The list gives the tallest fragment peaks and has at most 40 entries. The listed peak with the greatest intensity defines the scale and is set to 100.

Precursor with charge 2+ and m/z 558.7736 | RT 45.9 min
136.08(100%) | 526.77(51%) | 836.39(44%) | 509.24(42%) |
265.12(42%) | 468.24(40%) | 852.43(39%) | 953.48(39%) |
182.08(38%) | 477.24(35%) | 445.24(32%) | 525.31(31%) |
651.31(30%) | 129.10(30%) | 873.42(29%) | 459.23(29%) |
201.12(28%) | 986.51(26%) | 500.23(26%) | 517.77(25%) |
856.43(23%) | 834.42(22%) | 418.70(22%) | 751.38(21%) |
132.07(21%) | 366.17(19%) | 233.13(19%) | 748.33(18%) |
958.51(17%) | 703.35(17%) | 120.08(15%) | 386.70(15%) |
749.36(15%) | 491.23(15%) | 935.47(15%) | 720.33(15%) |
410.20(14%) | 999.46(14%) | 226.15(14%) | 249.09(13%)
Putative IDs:
- YPKQSFTM[Oxidation]V, 99%
Precursor mass error: +0.5 ppm | Explained intensity: 57% | Bonds covered: 5 of 8 | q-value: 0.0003 | Taxon: Homo sapiens | Observed mass: 1115.533 Da
Peak identities:
ion	m/z
Imm-Y	136.08
precursor-CH4SO++	526.77
y2	265.12
y8-H2O++	468.24
b7	852.43
y8	953.48
y8++	477.24
y8-CH4SO++	445.24
y2-CH4SO	201.12
b8++	500.23
y7	856.43
b7-H2O	834.42
b6	751.38
y3	366.17
a2	233.13
Imm-F	120.08
b8-H2O++	491.23
y8-H2O	935.47
b8	999.46
internal PK	226.15
internal TM[Oxidation]	249.09

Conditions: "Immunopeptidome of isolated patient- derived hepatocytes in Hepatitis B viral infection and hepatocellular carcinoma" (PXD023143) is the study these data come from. Sample origin: Homo sapiens. The sample: extract: HLA-I bound peptides (immunoprecipitation). Sample preparation did not include digestion with a protease. Instrument = Orbitrap Fusion Lumos; fragmentation = HCD.